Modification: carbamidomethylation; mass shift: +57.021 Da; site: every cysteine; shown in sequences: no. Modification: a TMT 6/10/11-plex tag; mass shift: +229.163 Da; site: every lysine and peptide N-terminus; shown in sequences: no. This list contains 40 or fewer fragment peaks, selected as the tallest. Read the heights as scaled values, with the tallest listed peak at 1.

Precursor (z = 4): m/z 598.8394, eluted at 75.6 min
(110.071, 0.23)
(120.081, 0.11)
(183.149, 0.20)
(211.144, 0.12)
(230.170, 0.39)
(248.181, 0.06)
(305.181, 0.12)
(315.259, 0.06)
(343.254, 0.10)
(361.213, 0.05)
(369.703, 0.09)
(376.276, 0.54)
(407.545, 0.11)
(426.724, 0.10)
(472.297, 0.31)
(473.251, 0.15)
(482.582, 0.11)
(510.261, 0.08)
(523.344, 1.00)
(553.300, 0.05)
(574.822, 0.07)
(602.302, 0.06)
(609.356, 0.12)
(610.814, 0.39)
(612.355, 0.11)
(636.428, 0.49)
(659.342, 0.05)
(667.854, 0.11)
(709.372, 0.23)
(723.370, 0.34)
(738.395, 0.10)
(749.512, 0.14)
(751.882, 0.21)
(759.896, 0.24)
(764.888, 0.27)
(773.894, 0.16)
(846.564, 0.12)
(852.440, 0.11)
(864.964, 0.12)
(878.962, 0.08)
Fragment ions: y1 at 376.276, y2 at 523.344, y3 at 636.428, y4 at 749.512, y5 at 846.564, b1 at 343.254, b2 at 472.297, b3 at 609.356, b3^2 at 305.181, b4 at 738.395, b4^2 at 369.703, b5 at 852.440, b5^2 at 426.724, b7^2 at 553.300, b8^2 at 610.814, b8^3 at 407.545, b9^2 at 659.342, b10^2 at 723.370, b10^3 at 482.582, b11^2 at 773.894, b13^2 at 878.962, b8-NH3^2 at 602.302, b11-H2O^2 at 764.888, a1 at 315.259, PL-CO internal at 183.149, PL internal at 211.144, imm H at 110.071, imm F at 120.081, cleaved tag at 230.170
Candidate sequences:
1. LEHENPRDPQTPLIFK [0.99]
Molecular formula: C103[13C]8H176N26[15N]2O30
Theoretical neutral mass: 2391.3316 Da
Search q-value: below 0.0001
Source protein: Presequence protease, mitochondrial (Pitrm1, Q8K411)
Location: 184-199
Species: Mus musculus
Neutral mass: 2391.328 Da

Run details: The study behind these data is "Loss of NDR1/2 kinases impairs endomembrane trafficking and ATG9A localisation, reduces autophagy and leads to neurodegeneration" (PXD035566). The analysed material came from Mus musculus. Experimental condition: strain: C57BL/6J background; material: hippocampus; time: postnatal day 20; extract: total proteome (phospho-enrichment flow-through), high-pH reversed-phase fraction; tmt mix: 5 control and 5 Ndr1/2 double knockout hippocampi; fraction: high-pH fraction 4. Protein digestion was performed with trypsin. Acquisition: HCD on Orbitrap Eclipse.